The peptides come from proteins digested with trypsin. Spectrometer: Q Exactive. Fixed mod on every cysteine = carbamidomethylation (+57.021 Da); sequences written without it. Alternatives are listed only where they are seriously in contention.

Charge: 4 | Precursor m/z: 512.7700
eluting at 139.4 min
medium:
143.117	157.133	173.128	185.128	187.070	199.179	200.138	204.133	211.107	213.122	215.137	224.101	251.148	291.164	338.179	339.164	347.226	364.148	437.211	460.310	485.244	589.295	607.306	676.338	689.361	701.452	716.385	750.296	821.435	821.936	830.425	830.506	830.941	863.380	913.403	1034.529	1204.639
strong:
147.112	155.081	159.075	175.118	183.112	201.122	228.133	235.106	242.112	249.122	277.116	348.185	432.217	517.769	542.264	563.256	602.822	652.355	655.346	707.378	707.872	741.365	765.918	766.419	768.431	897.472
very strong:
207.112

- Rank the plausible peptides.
  GPSFEVQVGLHELLGHGSGK (prob. 0.99)

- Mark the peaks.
  y1 at 147.11, y2 at 204.13, y3 at 291.16, y4 at 348.19, y5 at 485.24, y6 at 542.26, y7 at 655.35, y8 at 768.43, y9 at 897.47, y10 at 1034.53, y10^2+ at 517.77, y12 at 1204.64, y12^2+ at 602.82, y13^2+ at 652.36, y14^2+ at 716.39, y15^2+ at 765.92, b2 at 155.08, b3 at 242.11, y14-H2O^2+ at 707.38, y14-NH3^2+ at 707.87, y16-H2O^2+ at 821.44, b3-H2O at 224.10, internal VQ-CO at 200.14, internal SF-CO at 207.11, internal VQ at 228.13, internal SF at 235.11, internal FE-CO at 249.12, internal LH at 251.15, internal FE at 277.12, internal SFE at 364.15, internal GLHE at 437.21, y15^2+ 13C at 766.42, y16-H2O^2+ 13C at 821.94